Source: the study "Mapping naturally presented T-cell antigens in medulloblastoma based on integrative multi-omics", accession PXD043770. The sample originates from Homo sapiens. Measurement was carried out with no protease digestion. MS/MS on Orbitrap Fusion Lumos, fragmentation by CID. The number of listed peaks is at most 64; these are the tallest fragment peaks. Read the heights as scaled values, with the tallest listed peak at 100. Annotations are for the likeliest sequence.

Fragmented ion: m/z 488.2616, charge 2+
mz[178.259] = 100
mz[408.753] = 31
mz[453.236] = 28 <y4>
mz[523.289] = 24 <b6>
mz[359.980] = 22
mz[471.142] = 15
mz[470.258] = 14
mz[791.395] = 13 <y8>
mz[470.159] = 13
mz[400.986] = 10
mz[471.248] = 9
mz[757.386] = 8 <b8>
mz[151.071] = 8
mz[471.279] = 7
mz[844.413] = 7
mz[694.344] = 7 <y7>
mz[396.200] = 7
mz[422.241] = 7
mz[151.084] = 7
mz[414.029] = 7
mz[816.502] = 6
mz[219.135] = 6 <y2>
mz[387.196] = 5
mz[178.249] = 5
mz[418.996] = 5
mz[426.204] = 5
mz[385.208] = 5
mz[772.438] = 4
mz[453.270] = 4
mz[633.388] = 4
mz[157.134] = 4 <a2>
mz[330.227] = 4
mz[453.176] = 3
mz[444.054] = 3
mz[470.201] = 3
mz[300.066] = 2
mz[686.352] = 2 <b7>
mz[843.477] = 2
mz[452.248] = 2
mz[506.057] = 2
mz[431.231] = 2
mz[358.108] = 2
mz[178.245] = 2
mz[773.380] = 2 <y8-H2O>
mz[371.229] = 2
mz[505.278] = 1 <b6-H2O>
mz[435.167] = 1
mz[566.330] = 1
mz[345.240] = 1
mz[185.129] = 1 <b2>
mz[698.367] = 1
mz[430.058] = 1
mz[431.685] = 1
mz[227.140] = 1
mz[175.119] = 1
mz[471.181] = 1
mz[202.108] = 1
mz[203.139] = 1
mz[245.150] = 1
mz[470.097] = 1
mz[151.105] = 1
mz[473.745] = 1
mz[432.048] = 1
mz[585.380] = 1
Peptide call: ALPPGSYASL
Posterior probability: 99%
Formula: C45H70N10O14
Calculated monoisotopic mass: 974.5073 Da
Precursor mass error: +1.4 ppm
Bond coverage: 5 of 9